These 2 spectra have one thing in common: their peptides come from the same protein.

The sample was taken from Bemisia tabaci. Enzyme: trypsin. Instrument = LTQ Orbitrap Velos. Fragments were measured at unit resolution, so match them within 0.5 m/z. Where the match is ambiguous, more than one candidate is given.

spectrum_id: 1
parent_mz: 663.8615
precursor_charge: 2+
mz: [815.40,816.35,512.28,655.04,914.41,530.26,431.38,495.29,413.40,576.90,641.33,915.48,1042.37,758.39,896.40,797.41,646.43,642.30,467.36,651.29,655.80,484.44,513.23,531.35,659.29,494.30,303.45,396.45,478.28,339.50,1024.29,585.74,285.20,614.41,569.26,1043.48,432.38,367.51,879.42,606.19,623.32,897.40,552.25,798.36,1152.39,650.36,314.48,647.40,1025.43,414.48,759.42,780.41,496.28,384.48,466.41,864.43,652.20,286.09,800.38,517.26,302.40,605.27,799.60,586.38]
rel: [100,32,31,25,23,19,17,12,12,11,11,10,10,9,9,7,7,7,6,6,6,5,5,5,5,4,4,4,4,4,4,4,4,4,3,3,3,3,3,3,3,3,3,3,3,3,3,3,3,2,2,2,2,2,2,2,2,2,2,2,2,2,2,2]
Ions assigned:
- y3, 431.38
- y4, 530.26
- y5, 659.29
- y6, 758.39
- y7, 815.40
- y8, 914.41
- y9, 1042.37
- y10++, 585.74
- y11++, 614.41
- b5, 512.28
- b6, 569.26
- b9, 896.40
- y5-H2O, 641.33
- y10-H2O++, 576.90
- b5-H2O, 494.30
- b5-NH3, 495.29
- b6-NH3, 552.25
- b7-H2O, 650.36
- b7-NH3, 651.29
- b8-NH3, 780.41
- b9-NH3, 879.42
- precursor-H2O++, 655.04
- y3 isotope, 432.38
- b5-NH3 isotope, 496.28
- y4 isotope, 531.35
- b7-NH3 isotope, 652.20
- y6 isotope, 759.42
- y7 isotope, 816.35
- y8 isotope, 915.48
- y9 isotope, 1043.48
Call: VGQQVGVEVQQR - almost certain

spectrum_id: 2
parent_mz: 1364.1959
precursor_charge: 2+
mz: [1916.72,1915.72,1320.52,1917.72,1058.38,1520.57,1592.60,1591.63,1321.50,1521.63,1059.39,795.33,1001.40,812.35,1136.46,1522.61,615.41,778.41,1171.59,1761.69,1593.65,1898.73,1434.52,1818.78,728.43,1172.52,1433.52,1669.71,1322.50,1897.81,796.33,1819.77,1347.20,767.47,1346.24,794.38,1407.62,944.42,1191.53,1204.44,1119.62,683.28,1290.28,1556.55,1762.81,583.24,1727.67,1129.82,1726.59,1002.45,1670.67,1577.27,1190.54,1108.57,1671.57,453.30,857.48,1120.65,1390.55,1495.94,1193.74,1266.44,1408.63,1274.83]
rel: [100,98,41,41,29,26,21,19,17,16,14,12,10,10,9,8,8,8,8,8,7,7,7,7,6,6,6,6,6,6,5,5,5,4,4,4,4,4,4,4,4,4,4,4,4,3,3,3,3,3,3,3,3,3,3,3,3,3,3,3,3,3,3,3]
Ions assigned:
- y6, 615.41
- y7, 728.43
- y8, 857.48
- y9, 944.42
- y10, 1001.40
- y11, 1058.38
- y12, 1171.59
- y13, 1320.52
- y14, 1433.52
- y15, 1520.57
- y16, 1591.63
- y18, 1761.69
- y19, 1818.78
- y20, 1915.72
- y24++, 1193.74
- b7, 812.35
- b11, 1136.46
- b14, 1407.62
- b15, 1556.55
- b16, 1669.71
- b17, 1726.59
- y20-H2O, 1897.81
- y20-NH3, 1898.73
- b4-H2O, 453.30
- b7-H2O, 794.38
- b7-NH3, 795.33
- b11-NH3, 1119.62
- b12-NH3, 1190.54
- b14-NH3, 1390.55
- a11, 1108.57
- y10 isotope, 1002.45
- y11 isotope, 1059.39
- b11-NH3 isotope, 1120.65
- y12 isotope, 1172.52
- y13 isotope, 1321.50
- b14 isotope, 1408.63
- y15 isotope, 1521.63
- y16 isotope, 1592.60
- b16 isotope, 1670.67
- b17 isotope, 1727.67
- y18 isotope, 1762.81
- y19 isotope, 1819.77
- y20 isotope, 1916.72
Call: VLEENNLPGGIASLC[+45.9877]LGGSEIGQAIAR - almost certain

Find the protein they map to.
aldehyde dehydrogenase (NAD(+)) (BEMITA_LOCUS9541, A0A9P0C9D1).

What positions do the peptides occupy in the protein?
VLEENNLPGGIASLCLGGSEIGQAIAR (240-266), VGQQVGVEVQQR (281-292).

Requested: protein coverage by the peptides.
Coverage = 39/544 residues = 7%.